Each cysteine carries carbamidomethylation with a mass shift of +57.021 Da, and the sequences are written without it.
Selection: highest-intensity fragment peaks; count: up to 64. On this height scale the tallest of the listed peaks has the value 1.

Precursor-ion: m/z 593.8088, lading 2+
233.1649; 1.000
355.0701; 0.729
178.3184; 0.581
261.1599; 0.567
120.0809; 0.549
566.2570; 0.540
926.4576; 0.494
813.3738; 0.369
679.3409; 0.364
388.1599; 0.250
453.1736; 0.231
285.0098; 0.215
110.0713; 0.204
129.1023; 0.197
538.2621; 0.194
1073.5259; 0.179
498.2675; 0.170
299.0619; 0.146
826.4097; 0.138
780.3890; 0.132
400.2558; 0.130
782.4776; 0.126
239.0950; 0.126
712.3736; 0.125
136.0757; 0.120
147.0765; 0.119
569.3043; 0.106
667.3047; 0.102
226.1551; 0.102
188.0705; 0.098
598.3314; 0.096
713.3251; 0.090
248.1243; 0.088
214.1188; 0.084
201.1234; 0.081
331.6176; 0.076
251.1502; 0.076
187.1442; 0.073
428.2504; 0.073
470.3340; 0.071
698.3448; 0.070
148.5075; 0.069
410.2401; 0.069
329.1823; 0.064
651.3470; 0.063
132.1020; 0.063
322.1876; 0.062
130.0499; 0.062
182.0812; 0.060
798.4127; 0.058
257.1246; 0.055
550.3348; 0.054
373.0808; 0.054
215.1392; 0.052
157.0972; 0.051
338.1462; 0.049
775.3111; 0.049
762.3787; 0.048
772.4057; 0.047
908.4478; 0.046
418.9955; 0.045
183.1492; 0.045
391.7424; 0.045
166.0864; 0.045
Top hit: IFIDEAHITQ, 99%
Modified residues: none | Theoretical neutral mass: 1185.6030 Da | Precursor mass error: +0.0 ppm | Explained intensity: 43% | Bond coverage: 9 of 9 | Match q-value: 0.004 | Precursor neutral mass: 1185.603 Da | Termini: one end was not made by the enzyme | Residues the ladder does not order: none
Labelled peaks: 233.16: a2; 261.16: b2; 120.08: F immonium; 926.46: y8; 813.37: y7; 453.17: int DEAH; 110.07: H immonium; 1073.53: y9; 498.27: y4; 826.41: b7; 147.08: y1; 569.30: y5; 248.12: y2; 698.34: y6; 322.19: int AHI; 130.05: y1-NH3; 798.41: a7; 338.15: int EAH; 908.45: y8-H2O

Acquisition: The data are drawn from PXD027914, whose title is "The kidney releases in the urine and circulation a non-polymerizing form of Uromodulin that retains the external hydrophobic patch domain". The sample derives from Homo sapiens. The sample: method: Orbitrap Fusion Lumos, chymotrypsin digest, EThcD. For digestion, chymotrypsin was used. For these spectra the fragmentation method was HCD.